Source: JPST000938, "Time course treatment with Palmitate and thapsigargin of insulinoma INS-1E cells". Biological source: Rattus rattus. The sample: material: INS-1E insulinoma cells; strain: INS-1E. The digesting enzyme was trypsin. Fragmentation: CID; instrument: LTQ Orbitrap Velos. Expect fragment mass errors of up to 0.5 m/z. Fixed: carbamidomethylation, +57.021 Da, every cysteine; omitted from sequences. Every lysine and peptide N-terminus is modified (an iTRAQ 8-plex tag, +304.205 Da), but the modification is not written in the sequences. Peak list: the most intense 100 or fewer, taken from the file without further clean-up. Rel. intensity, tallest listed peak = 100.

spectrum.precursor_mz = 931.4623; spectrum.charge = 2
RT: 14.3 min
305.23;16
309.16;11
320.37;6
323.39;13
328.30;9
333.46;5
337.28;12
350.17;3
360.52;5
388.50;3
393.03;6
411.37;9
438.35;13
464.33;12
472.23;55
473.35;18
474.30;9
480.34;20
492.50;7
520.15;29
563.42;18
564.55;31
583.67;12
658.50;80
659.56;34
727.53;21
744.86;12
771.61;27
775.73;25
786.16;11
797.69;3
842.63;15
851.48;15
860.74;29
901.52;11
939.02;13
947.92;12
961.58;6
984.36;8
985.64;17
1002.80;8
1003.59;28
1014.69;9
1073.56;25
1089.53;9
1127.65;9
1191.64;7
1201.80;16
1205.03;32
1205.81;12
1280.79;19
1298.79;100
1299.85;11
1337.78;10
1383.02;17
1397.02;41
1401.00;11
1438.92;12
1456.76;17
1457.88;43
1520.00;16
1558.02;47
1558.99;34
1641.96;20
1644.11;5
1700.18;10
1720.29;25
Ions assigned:
472.23	y_4+
473.35	y_4+ isotope
564.55	b_3+
658.50	y_6+
659.56	y_6+ isotope
771.61	b_6-H2O+
842.63	b_7-H2O+
860.74	b_7+
901.52	y_9+
961.58	b_8+
985.64	y_10-NH3+
1002.80	y_10+
1014.69	b_9-H2O+
1073.56	y_11+
1089.53	b_10+
1127.65	y_12-NH3+
1201.80	y_13+
1205.03	b_11+
1280.79	y_14-H2O+
1298.79	y_14+
1299.85	y_14+ isotope
1438.92	y_16-H2O+
1456.76	y_16+
First choice: TGTPGAATAGDGEAPER - 0.99
Formula: C69[13C]7H124N23[15N]O30
Monoisotopic mass: 1860.9120 Da
Share of listed intensity explained: 47%
Bond coverage: 9 of 16
Source protein: small monomeric GTPase (Rab37, D4A0G7)
Residues: 2-18
Order taken from the database: G2-T3, G5-A6, A9-G10, G12-E13, A14-R17